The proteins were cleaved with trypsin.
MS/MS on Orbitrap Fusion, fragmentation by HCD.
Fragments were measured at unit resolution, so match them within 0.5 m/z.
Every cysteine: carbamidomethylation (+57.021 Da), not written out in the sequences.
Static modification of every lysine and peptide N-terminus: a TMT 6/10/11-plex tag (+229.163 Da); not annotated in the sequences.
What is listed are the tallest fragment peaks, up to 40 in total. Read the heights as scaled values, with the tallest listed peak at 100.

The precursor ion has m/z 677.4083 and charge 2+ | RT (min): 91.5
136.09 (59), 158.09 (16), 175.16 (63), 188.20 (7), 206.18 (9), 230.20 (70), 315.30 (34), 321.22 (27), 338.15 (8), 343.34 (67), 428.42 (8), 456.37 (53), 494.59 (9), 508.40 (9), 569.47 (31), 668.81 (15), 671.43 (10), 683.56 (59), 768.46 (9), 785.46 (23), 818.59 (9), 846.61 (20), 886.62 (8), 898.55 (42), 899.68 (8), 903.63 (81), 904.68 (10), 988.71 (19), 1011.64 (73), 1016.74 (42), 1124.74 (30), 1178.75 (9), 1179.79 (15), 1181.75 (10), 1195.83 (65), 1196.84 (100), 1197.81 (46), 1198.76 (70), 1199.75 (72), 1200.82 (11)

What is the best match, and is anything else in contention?
LLLNYGLYR (very strong, 99%)

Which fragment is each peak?
y1: 175.16
y2: 338.15
y4: 508.40
y5: 671.43
y6: 785.46
y7: 898.55
y8: 1011.64
b1: 343.34
b2: 456.37
b3: 569.47
b4: 683.56
b5: 846.61
b6: 903.63
b7: 1016.74
b8: 1179.79
y1-NH3: 158.09
y2-NH3: 321.22
y6-NH3: 768.46
b6-NH3: 886.62
a1: 315.30
a2: 428.42
a5: 818.59
a7: 988.71
parent-H2O(2+): 668.81
immonium Y: 136.09
y7 M+1: 899.68
b6 M+1: 904.68

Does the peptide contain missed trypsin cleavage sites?
No site was missed.

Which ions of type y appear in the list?
y1, y2, y4, y5, y6, y7 and y8.

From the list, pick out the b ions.
b1, b2, b3, b4, b5, b6, b7 and b8.